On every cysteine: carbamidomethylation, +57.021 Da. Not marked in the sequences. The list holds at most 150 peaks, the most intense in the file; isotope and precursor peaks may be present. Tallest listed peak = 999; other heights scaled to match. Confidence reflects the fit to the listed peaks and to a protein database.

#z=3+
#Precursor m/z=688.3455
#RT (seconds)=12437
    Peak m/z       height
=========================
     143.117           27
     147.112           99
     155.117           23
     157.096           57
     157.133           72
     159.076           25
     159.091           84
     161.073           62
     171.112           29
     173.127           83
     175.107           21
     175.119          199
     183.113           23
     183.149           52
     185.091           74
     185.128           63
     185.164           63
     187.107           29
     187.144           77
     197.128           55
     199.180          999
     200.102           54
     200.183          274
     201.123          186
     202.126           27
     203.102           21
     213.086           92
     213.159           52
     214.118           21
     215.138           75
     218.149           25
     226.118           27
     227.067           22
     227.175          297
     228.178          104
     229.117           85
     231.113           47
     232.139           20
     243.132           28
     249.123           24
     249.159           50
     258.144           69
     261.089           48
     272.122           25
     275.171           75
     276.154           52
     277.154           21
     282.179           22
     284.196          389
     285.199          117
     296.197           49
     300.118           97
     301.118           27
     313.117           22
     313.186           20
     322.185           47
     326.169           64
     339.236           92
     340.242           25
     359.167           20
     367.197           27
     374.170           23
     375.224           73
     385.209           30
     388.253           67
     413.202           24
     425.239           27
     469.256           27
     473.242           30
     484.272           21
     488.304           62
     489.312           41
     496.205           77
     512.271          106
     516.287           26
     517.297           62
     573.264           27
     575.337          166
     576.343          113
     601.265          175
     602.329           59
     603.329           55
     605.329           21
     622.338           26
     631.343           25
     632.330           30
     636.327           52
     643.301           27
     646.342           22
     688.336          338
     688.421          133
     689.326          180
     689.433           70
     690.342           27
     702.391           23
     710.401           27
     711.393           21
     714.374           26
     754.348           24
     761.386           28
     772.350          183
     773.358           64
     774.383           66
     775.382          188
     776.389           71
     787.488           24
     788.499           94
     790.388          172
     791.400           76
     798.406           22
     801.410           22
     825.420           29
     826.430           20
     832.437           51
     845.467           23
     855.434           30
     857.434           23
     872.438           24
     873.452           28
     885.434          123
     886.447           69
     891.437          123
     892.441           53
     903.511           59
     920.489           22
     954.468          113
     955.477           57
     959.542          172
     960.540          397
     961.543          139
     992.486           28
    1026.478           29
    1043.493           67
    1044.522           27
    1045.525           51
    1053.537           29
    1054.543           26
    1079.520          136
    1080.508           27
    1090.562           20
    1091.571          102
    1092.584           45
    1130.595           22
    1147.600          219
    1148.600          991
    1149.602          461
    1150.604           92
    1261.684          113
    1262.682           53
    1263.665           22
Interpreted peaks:
* 147.112 = y1 +K
* 218.149 = y2 +A
* 275.171 = y3 +G
* 388.253 = y4 +L
* 517.297 = y5 +E
* 632.330 = y6 +D
* 790.388 = y8 +TG
* 891.437 = y9 +T
* 992.486 = y10 +T
* 1079.520 = y11 +S
* 646.342 = y13++ +IV
* 185.091 = b2 +SP
* 300.118 = b3 +D
* 413.202 = b4 +L
* 512.271 = b5 +V
* 772.350 = b7 +ME
* 885.434 = b8 +I
* 201.123 = y2-NH3
* 258.144 = y3-NH3
* 873.452 = y17-H2O++
* 754.348 = b7-H2O
* 157.096 = a2
* 272.122 = a3
* 385.209 = a4
* 484.272 = a5
* 326.169 = internal PDL
* 374.170 = internal MEI
* 425.239 = internal PDLV
* 473.242 = internal LVME
* 202.126 = y2-NH3 iso1
* 301.118 = b3 iso1
* 773.358 = b7 iso1
* 892.441 = y9 iso1
Possible peptides:
* SPDLVMEIVSTTTGDELGAK 0.99
Intensity explained: 18%; Cleavages seen: 16 of 19; Neutral mass: 2062.015 Da; Residues whose order the peaks leave open: S1-P2, M6-E7, T13-G14

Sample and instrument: Sample details: organism: cyanobacterial consortium (Candidatus Phormidium alkaliphilum with heterotrophic bacteria); material: cell pellet; treatment: 13C-bicarbonate (2% 13C); setting: stirred photobioreactor, 16:8 h light:dark. The peptides come from proteins digested with trypsin. The fragmentation method was HCD, and the measurements were made on Q Exactive.